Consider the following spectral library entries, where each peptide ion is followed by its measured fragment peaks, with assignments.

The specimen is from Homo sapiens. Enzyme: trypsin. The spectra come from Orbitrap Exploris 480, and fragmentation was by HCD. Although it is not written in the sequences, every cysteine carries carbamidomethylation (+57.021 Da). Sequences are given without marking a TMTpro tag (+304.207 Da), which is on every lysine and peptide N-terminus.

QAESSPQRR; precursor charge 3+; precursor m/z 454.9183
110.071,51
112.051,39
112.087,43 (imm(R-NH3))
115.087,28
116.071,19
120.069,30
136.062,100
151.096,11
152.057,15
156.052,21
156.077,25
158.092,11 (y1-NH3)
167.126,11
175.119,99 (y1)
186.087,15
204.111,11
212.103,10
226.119,12
230.171,13
270.156,12 (y4-NH3^2)
305.215,15 (intact tag)
322.242,11
365.702,21 (y6^2)
433.274,59 (b1)
504.311,36 (b2)
539.305,26 (y4-NH3)
556.331,12 (y4)
574.296,10
595.804,13
603.817,15
604.317,41
604.817,63
626.338,15 (y5-NH3)
633.353,13 (b3)
713.371,22 (y6-NH3)
842.413,15 (y7-NH3)
913.449,24 (y8-NH3)
914.450,28
1052.524,11
1171.421,12
Certainty: very high

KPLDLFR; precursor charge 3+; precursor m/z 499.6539
110.071,18
120.081,68 (imm(F))
136.076,25
158.092,16 (y1-NH3)
175.119,100 (y1)
211.144,13
230.170,39
274.690,22
305.160,13 (y2-NH3)
305.214,29 (intact tag)
326.171,20 (internal PLD)
369.262,21 (b1^2)
388.287,15
403.280,12
404.282,16
435.271,100 (y3)
436.254,19
451.320,54
509.305,15
531.843,35 (b4^2)
548.373,23
549.339,18
580.383,17
582.398,19
597.409,17
670.914,22
671.416,48
677.397,20
748.434,16
760.435,43 (y6)
842.555,13
843.558,47
844.562,62
907.562,13
1169.685,16
1170.686,16
1182.692,22
1184.700,29
1186.709,85
1188.707,54
Certainty: high

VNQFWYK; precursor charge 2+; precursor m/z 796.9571
110.071,35
120.081,22 (imm(F))
136.062,24
136.076,28 (imm(Y))
152.057,34
175.119,24
185.092,12
213.087,17
216.098,13
217.082,11
227.103,18
229.118,18
230.170,72
300.155,11
305.214,60 (intact tag)
323.225,14
338.204,12
376.288,26 (a1)
388.288,17
404.283,36 (b1)
418.298,12
434.256,16
451.320,100 (y1)
518.325,13 (b2)
547.341,18
564.403,34
614.383,24 (y2)
646.383,25 (b3)
651.397,13
675.399,26
765.458,13 (a4)
771.435,26
793.454,31 (b4)
800.462,16 (y3)
871.475,16
871.976,21
890.489,22
907.495,12
979.532,13 (b5)
1437.788,15
Certainty: very high